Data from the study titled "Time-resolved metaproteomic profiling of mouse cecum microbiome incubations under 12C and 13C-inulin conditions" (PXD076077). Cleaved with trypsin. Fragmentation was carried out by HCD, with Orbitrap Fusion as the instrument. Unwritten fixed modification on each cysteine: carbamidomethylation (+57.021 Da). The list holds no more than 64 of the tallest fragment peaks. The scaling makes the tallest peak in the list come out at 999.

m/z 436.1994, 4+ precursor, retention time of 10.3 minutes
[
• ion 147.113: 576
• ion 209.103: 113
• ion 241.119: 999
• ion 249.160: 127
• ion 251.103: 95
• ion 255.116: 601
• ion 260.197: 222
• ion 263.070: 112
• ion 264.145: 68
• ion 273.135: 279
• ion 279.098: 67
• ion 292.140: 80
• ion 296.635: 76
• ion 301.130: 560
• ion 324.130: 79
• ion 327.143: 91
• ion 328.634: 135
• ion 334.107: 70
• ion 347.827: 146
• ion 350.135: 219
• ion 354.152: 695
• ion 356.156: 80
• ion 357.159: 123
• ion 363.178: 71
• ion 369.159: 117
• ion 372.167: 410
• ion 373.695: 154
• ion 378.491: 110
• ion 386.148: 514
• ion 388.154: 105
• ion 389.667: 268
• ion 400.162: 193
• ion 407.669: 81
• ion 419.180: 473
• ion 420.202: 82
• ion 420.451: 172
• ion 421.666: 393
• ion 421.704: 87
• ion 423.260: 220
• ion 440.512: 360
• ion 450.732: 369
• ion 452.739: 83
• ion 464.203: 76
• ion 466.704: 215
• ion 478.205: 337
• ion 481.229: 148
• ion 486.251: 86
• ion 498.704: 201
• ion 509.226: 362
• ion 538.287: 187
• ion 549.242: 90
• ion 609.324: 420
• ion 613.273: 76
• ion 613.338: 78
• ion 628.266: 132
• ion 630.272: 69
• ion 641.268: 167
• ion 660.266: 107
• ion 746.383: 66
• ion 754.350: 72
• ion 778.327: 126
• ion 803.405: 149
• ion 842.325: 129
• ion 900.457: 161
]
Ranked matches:
- HYAHM[+15.9949]DAPGHADYIK (99%)
PTMs: oxidation on M5 | Chemical formula: C77H108N22O23S | Mass error: +0.4 ppm | Bond coverage: 13 of 14 | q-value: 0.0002 | Observed mass: 1740.768 Da | Order taken from the database: H1-Y2
Fragment matches:
| m/z | ion |
|---|---|
| 354.152 | b3-H2O |
| 255.116 | b4++ |
| 147.113 | y1 |
| 301.130 | b2 |
| 386.148 | b6++ |
| 609.324 | y5 |
| 372.167 | b3 |
| 421.666 | b7++ |
| 450.732 | y8++ |
| 509.226 | b4 |
| 440.512 | b12+++ |
| 478.205 | internal PGHAD |
| 273.135 | a2 |
| 260.197 | y2 |
| 423.260 | y3 |
| 350.135 | internal ADY |
| 498.704 | b9++ |
| 538.287 | y4 |
| 641.268 | internal PGHADY |
| 900.457 | y8 |
| 373.695 | y6++ |
| 803.405 | y7 |
| 481.229 | a4 |
| 328.634 | b5++ |
| 842.325 | b7 |
| 778.327 | b7-CH4SO |
| 209.103 | internal AH |
| 263.070 | internal M[+15.9949]D |
| 378.491 | b10+++ |
| 660.266 | b12++ |
| 251.103 | internal DY-CO |
| 486.251 | y9++ |
| 420.202 | p-CH4SO++++ |
| 292.140 | internal PGH |
| 324.130 | internal HAD |
| 363.178 | internal APGH |
| 334.107 | internal M[+15.9949]DA |
| 279.098 | internal DY |
| 746.383 | y6 |